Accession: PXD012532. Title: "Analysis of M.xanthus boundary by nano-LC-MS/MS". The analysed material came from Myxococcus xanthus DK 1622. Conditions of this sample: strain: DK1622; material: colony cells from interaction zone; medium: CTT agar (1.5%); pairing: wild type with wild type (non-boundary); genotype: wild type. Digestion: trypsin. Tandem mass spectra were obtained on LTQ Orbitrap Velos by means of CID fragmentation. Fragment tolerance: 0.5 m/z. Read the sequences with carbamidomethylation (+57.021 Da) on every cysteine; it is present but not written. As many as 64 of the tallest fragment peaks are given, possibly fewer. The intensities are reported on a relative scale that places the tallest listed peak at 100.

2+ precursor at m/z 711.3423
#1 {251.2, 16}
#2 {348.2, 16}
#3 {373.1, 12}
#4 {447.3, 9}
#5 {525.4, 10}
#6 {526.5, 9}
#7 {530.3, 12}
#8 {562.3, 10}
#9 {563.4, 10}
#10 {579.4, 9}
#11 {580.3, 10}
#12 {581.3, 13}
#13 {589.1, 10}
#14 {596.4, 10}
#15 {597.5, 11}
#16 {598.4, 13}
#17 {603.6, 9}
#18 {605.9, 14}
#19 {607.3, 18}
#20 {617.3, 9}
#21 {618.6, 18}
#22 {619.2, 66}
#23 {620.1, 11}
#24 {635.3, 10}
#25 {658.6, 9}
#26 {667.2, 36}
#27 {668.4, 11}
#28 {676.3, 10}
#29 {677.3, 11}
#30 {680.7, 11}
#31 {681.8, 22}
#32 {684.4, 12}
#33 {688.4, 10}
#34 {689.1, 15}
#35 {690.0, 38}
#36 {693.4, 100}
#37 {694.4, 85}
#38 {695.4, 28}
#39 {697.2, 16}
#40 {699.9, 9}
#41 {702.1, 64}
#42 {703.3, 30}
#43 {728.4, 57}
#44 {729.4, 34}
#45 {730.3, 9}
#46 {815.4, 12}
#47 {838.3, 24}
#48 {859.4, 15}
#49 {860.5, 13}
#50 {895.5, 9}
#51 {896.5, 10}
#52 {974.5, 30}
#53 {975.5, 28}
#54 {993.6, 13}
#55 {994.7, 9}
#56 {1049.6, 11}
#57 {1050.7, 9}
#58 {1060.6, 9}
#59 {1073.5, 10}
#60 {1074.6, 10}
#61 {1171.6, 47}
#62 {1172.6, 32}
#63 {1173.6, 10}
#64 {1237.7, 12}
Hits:
1. HLSSFQDFSPEK, 90%
PTMs: none
Theoretical neutral mass: 1420.6623 Da
Precursor mass error: +5.4 ppm
Matched intensity: 18%
Cleavages seen: 3 of 11
Protein: Cupin domain protein (MXAN_6340, Q1CYQ8)
Interpreted peaks: 251.2 is b(2) | 373.1 is y(3) | 607.3 is y(5) | 702.1 is precursor-H2O^2+ | 815.4 is b(7) | 1049.6 is b(9) | 1050.7 is b(9) iso1 | 1171.6 is y(10) | 1172.6 is y(10) iso1